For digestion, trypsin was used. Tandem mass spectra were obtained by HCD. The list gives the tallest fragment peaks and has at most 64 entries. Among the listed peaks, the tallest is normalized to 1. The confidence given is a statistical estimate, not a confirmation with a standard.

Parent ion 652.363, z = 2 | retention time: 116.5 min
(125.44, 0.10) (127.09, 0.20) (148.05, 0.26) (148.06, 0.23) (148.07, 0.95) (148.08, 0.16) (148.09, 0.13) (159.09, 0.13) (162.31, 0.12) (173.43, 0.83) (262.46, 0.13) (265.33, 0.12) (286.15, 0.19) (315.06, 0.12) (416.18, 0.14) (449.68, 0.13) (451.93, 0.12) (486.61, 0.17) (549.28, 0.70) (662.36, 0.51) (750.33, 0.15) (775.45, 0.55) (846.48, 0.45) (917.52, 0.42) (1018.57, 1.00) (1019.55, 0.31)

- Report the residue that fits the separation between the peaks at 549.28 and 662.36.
  A residue mass of 113.08, that of leucine or isoleucine (L/I), matches the observed gap of 113.08.

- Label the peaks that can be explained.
  y5 = 549.28, y6 = 662.36, y7 = 775.45, y8 = 846.48, y9 = 917.52, y10 = 1018.57, b2 = 286.15, Imm-W = 159.09

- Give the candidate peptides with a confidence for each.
  VWTAALLPYGGR
Confidence: 0.99

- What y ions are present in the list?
  y5, y6, y7, y8, y9 and y10.

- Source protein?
  Metaxin-1 (Mtx1, A0A6I8MWZ8), residues 67 to 78.

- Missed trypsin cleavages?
  Zero.

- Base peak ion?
  Peak m/z 1018.57 -> y10: the last 10 residues (TAALLPYGGR), charge 1+.